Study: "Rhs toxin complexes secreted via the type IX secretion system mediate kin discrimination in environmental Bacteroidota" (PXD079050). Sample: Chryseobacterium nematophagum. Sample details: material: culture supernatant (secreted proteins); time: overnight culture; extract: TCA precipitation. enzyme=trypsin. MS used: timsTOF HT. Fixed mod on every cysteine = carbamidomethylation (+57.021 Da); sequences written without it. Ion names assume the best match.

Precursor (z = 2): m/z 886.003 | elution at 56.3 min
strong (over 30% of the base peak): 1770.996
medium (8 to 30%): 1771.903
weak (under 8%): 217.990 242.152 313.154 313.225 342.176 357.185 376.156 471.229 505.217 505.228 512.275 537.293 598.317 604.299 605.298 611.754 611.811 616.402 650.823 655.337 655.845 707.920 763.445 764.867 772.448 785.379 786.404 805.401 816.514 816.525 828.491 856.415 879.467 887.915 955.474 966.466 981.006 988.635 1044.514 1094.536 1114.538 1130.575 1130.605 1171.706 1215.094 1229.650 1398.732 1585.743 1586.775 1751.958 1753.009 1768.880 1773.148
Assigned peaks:
  616.402 y6
  816.514 y8
  1171.706 y12
  707.920 y14^2+
  828.491 y16^2+
  785.379 b7
  955.474 b9
  1398.732 b14
  763.445 y15-NH3^2+
  655.337 b13-H2O^2+
  655.845 b13-NH3^2+
  1770.996 precursor
Best match: DLQDKNAVASITAALLK (highly likely)
Cleavages seen: 7 of 16; Species: Chryseobacterium nematophagum; Observed mass: 1769.991 Da; Residues whose order the peaks leave open: L2-Q3, D4-K5, N6-A7, V8-A9, S10-I11, T12-A14, L15-K17